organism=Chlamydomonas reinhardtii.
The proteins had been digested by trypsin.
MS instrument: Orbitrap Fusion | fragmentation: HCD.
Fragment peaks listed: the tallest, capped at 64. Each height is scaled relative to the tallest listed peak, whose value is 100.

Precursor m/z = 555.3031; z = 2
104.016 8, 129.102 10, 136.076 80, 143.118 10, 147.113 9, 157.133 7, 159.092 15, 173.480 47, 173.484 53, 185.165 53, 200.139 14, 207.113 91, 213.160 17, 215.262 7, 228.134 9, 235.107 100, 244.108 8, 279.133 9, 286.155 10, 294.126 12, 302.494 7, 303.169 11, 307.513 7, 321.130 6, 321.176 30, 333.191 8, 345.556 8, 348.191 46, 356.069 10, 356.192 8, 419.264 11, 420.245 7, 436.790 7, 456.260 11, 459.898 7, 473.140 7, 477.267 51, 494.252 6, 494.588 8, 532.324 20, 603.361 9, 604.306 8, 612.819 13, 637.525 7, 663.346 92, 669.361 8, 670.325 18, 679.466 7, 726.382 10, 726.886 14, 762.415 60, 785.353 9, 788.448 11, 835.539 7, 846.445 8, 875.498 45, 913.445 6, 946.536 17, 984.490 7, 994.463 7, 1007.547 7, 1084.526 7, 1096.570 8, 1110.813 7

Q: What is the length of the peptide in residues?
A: 10 residues in total.

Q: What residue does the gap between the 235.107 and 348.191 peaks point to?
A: The gap amounts to 113.084; the matching residue is leucine or isoleucine (L/I) at residue mass 113.084.

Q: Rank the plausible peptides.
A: YALVWGVSSK
Match confidence: very high
Close rivals: none found

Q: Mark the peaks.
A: y1-H2O 129.102; Imm-Y 136.076; y1 147.113; Imm-W 159.092; int LV-CO 185.165; a2 207.113; int LV 213.160; b2 235.107; int WG 244.108; int VW 286.155; y3-H2O 303.169; y3 321.176; b3 348.191; y4 420.245; int LVWG 456.260; y5 477.267; y6 663.346; y7 762.415; y8 875.498; y9 946.536

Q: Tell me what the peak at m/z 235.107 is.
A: Ion b2 is the peak at m/z 235.107: the first 2 residues (YA), charge 1+.